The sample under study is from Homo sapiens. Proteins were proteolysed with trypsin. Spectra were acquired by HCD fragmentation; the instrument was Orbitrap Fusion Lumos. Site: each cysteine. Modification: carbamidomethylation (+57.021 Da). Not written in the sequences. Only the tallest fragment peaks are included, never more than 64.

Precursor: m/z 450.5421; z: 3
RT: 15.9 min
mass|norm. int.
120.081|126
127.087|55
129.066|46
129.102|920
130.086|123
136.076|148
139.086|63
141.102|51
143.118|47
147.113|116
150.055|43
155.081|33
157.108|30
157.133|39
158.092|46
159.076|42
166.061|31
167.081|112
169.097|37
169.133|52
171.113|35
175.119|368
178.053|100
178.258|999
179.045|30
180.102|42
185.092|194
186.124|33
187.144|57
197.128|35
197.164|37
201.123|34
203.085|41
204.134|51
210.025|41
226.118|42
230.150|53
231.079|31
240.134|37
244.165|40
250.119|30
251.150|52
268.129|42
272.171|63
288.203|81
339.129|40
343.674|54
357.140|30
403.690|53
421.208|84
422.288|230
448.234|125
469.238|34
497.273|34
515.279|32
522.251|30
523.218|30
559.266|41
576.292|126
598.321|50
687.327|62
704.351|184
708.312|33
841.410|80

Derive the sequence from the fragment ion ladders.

The precursor m/z of 450.5421 at charge 3+ translates to a neutral mass of 1348.604 Da.

y ladder from the C-terminus, baseline water + proton = 19.018:
y1 175.119: +156.101 = R
y2 288.203: +113.084 = L/I
y3 448.234: +160.031 = C(+57.02)
y4 576.292: +128.058 = Q
y5 704.351: +128.059 = Q
y6 841.410: +137.059 = H
How far from the last y ion to MH+? 508.20 = unidentified residues

Partial sequence: {508.20}HQQCLR. Mass does not tell L from I, so L stands for either.

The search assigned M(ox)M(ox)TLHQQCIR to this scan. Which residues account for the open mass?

The gap of 508.20 is M(ox)M(ox)TL, calculated 508.203.
The peptide's calculated mass is 1348.605 Da.

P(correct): 0.99
Peak identities:
175.119 → y1
704.351 → y5
576.292 → y4
448.234 → y3
421.208 → y6^2
288.203 → y2
841.410 → y6
687.327 → y5-17
158.092 → y1-17
559.266 → y4-17
469.238 → y7-17^2
231.079 → b2-64
157.108 → y1-18